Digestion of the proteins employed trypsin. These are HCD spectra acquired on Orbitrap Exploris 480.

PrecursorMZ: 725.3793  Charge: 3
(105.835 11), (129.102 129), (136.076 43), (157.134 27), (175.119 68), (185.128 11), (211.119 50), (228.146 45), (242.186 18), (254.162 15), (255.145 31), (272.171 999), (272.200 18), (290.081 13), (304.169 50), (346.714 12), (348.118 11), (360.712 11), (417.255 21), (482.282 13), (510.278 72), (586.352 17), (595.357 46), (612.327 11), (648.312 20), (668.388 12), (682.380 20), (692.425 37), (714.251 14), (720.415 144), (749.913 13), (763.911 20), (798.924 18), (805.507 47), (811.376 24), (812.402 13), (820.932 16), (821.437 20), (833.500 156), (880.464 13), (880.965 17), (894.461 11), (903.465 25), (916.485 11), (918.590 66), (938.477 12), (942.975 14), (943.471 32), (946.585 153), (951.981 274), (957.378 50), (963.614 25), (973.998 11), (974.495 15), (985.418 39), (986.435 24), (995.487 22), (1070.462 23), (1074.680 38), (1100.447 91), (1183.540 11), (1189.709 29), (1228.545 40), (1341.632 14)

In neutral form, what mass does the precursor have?
Evaluating 3 × (m/z − 1.00728) gives 2173.116 Da.

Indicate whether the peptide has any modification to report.
Reportable modification: yes; propionamide on C13.

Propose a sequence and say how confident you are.
1. ARPGGAPILLKDC[+71.0371]YNFDPR	0.90

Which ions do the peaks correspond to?
175.119 → y1
272.171 → y2
648.312 → y5
811.376 → y6
985.418 → y7
1100.447 → y8
1228.545 → y9
1341.632 → y10
973.998 → y17^2+
228.146 → b2
510.278 → b6
304.169 → b7^2+
720.415 → b8
360.712 → b8^2+
833.500 → b9
417.255 → b9^2+
946.585 → b10
1074.680 → b11
1189.709 → b12
595.357 → b12^2+
682.380 → b13^2+
763.911 → b14^2+
820.932 → b15^2+
894.461 → b16^2+
951.981 → b17^2+
254.162 → y2-18
255.145 → y2-17
211.119 → b2-17
586.352 → b12-18^2+
942.975 → b17-18^2+
943.471 → b17-17^2+
482.282 → a6
692.425 → a8
805.507 → a9
918.590 → a10
242.186 → internal-LK
290.081 → internal-DC[+71.0371]
136.076 → Imm-Y
821.437 → b15^2+ isotope
974.495 → y17^2+ isotope

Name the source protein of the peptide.
beta-N-acetylhexosaminidase (Amuc_1032, B2UQX3), residues 389 to 407.